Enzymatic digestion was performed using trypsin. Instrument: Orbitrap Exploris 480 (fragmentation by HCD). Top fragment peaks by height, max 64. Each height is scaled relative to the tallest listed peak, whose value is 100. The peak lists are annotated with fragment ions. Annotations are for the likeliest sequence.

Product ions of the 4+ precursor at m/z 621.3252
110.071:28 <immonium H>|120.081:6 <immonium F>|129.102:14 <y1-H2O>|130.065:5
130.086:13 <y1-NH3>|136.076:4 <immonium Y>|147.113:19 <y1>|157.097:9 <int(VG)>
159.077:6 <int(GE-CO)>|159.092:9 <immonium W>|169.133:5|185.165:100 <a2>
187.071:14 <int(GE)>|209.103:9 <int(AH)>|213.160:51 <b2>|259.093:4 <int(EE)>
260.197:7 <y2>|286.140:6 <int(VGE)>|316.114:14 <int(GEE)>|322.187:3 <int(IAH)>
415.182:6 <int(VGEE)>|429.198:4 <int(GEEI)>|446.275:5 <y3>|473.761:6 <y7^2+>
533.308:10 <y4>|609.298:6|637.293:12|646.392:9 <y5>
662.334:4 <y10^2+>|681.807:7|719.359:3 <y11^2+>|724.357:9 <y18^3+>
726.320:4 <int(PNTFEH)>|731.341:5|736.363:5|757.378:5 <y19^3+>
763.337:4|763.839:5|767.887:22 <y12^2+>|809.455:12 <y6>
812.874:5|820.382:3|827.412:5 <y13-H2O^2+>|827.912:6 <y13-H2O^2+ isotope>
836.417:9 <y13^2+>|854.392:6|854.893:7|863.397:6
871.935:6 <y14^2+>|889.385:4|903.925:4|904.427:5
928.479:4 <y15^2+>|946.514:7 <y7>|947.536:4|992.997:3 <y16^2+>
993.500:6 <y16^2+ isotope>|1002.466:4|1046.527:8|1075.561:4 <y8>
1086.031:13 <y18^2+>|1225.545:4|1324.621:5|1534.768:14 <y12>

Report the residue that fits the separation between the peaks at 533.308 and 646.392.
Gap: 113.084 | Match: leucine or isoleucine (L/I) | Residue mass: 113.084

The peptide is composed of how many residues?
21 residues long.

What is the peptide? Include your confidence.
  VLVGEEIAHPNTFEHYISWIK (confidence 0.99)

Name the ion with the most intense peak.
The peak at m/z 185.165 is the ion a2, which here means the first 2 residues (VL), charge 1+, minus CO.

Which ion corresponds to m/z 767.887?
The peak at m/z 767.887 belongs to y12^2+, i.e. the last 12 residues (PNTFEHYISWIK), charge 2+.